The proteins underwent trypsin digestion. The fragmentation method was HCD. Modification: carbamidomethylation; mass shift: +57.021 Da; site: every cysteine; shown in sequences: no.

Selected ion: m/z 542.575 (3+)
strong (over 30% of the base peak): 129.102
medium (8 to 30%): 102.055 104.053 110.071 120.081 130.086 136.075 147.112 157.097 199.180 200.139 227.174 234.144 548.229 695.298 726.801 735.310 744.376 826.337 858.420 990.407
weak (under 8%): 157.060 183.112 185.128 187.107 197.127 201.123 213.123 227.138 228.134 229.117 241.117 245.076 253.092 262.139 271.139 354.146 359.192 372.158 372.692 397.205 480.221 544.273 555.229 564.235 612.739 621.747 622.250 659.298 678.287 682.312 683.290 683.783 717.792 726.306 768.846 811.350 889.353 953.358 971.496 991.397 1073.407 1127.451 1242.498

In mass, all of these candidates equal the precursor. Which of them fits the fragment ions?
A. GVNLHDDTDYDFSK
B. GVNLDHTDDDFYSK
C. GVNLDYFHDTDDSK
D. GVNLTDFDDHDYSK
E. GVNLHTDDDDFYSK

B

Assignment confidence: 0.99
Explained peaks: imm H = 110.071; imm F = 120.081; a2+ = 129.102; y1-NH3+ = 130.086; imm Y = 136.075; y1+ = 147.112; b2+ = 157.097; internal NL-CO = 200.139; internal LD-CO = 201.123; internal NL = 228.134; internal LD = 229.117; y2+ = 234.144; internal DH = 253.092; b3+ = 271.139; y3+ = 397.205; internal NLDH = 480.221; y4+ = 544.273; y9-H2O++ = 555.229; y9++ = 564.235; y10-H2O++ = 612.739; y10++ = 621.747; y10++ isotope = 622.250; y5+ = 659.298; y11++ = 678.287; y12-H2O++ = 726.306; y12-NH3++ = 726.801; y12++ = 735.310; y7+ = 889.353; y8+ = 990.407; y9+ = 1127.451; y10+ = 1242.498